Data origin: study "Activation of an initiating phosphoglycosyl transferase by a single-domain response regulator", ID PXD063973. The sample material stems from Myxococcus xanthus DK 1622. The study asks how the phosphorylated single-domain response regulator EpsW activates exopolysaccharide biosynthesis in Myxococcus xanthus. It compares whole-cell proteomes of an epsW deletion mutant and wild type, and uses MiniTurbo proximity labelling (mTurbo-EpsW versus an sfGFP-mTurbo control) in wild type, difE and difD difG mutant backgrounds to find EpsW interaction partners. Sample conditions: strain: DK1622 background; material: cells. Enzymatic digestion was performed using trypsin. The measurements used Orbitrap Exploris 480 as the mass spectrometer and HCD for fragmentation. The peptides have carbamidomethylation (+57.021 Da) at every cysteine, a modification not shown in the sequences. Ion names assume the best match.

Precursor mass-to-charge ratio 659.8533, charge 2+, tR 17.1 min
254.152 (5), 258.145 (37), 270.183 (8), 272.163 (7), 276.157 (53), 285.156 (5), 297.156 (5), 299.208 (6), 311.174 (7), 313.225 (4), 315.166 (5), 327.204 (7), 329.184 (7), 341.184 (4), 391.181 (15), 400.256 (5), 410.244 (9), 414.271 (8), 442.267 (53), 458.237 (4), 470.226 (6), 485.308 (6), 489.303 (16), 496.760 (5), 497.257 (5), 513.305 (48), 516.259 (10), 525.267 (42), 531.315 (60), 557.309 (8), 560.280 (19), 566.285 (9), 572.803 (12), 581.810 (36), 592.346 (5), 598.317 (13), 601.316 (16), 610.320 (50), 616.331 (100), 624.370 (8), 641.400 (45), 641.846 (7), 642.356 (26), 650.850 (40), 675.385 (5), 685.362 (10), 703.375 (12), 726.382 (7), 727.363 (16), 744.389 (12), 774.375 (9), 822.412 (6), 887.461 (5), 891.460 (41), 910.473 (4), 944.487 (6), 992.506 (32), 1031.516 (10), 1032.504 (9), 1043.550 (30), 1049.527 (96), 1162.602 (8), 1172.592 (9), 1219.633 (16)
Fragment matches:
- 276.157: y2 +EK
- 391.181: y3 +D
- 616.331: y5 +PK
- 744.389: y6 +Q
- 891.460: y7 +F
- 992.506: y8 +T
- 496.760: y8++
- 1049.527: y9 +G
- 525.267: y9++
- 1162.602: y10 +I
- 581.810: y10++
- 1219.633: y11 +G
- 610.320: y11++
- 270.183: b3 +VGI
- 327.204: b4 +G
- 703.375: b7 +TFQ
- 1043.550: b10 +PKD
- 1172.592: b11 +E
- 258.145: y2-H2O
- 598.317: y5-H2O
- 726.382: y6-H2O
- 727.363: y6-NH3
- 1031.516: y9-H2O
- 1032.504: y9-NH3
- 516.259: y9-H2O++
- 572.803: y10-H2O++
- 601.316: y11-H2O++
- 410.244: b5-H2O
- 557.309: b6-H2O
- 685.362: b7-H2O
- 299.208: a4
- 675.385: a7
- 650.850: p-H2O++
- 254.152: internal IGT-H2O
- 272.163: internal IGT
- 329.184: internal GIGT
- 341.184: internal PKD
- 470.226: internal PKDE
- 497.257: y8++ isotope
Shortlist:
#1 VGIGTFQPKDEK [very high]
Modified residues: none; Theoretical neutral mass: 1317.6929 Da; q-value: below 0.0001; Observed mass: 1317.692 Da; Order not shown by the fragments: P8-K9